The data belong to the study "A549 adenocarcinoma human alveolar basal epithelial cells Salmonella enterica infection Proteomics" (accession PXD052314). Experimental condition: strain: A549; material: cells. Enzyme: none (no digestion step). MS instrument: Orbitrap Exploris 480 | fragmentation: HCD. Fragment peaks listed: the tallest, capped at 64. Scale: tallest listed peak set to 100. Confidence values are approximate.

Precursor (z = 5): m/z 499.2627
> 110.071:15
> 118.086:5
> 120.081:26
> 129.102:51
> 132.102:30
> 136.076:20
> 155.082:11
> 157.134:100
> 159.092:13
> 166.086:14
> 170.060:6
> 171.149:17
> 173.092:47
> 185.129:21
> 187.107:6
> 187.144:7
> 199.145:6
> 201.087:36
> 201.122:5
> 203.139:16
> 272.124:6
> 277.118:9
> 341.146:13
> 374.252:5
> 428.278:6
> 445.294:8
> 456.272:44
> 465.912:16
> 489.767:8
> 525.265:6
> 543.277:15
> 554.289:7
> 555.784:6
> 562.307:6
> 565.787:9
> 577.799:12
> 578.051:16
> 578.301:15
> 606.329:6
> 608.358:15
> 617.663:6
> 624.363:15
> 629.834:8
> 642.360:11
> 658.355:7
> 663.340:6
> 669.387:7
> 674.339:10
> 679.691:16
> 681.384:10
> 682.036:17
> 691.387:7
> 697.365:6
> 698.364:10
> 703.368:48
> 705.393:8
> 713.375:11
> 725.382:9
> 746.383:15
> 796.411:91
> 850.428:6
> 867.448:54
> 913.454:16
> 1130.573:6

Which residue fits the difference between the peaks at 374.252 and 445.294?
A difference of 71.042 is observed; it matches alanine (A), residue mass 71.037.

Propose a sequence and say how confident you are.
AIAEAWARLDHKFDLM(ox)YAKRA (prob. 0.99)

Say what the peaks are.
374.252 [y3] | 445.294 [y4] | 608.358 [y5] | 1130.573 [y9] | 565.787 [y9++] | 629.834 [y10++] | 698.364 [y11++] | 465.912 [y11+++] | 617.663 [y15+++] | 679.691 [y16+++] | 703.368 [y17+++] | 746.383 [y18+++] | 185.129 [b2] | 691.387 [y6-CH4SO] | 157.134 [a2] | 272.124 [int AEA] | 110.071 [immonium H] | 120.081 [immonium F] | 136.076 [immonium Y] | 159.092 [immonium W]

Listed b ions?
b2.